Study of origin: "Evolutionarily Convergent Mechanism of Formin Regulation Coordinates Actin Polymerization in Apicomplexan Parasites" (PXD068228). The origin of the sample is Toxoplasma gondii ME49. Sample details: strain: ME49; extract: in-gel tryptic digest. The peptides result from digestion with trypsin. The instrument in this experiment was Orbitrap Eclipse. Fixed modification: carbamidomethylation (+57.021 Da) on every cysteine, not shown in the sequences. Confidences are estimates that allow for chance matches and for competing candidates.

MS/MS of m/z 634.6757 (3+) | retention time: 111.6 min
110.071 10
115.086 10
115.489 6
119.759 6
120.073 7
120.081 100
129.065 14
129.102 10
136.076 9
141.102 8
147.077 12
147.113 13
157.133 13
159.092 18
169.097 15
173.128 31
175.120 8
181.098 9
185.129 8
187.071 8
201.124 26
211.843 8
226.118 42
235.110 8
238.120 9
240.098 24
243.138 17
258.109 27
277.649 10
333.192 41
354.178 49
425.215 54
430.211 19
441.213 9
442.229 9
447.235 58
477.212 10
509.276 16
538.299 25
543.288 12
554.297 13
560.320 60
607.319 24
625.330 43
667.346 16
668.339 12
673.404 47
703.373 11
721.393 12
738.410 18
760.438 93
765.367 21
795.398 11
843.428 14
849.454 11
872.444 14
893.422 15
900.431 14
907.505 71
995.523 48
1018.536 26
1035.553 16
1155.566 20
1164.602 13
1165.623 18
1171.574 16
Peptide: LSPQQALEQFSLLNWK, 99%
Error: +0.3 ppm
Bond coverage: 12 of 15
Precursor neutral mass: 1901.005 Da
Stretches of unproven order: L1-S2, P3-Q5
What each peak is: y1 147.113, y2 333.192, y3 447.235, y4 560.320, y5 673.404, y6 760.438, y7 907.505, y8 1035.553, y9 1164.602, b2 201.124, b5 554.297, b6 625.330, b7 738.410, b9 995.523, y1-18 129.102, y3-17 430.211, y4-17 543.288, y8-17 1018.536, y8-18^2 509.276, b6-18 607.319, b7-17 721.393, b8-18 849.454, a2 173.128, AL-28 internal 157.133, AL internal 185.129, PQ internal 226.118, FS internal 235.110, EQ-18 internal 240.098, EQ internal 258.109, PQQ internal 354.178, PQQA internal 425.215, SPQQ internal 441.213, QALE internal 442.229, PQQAL internal 538.299, PQQALE internal 667.346, immonium F 120.081, immonium W 159.092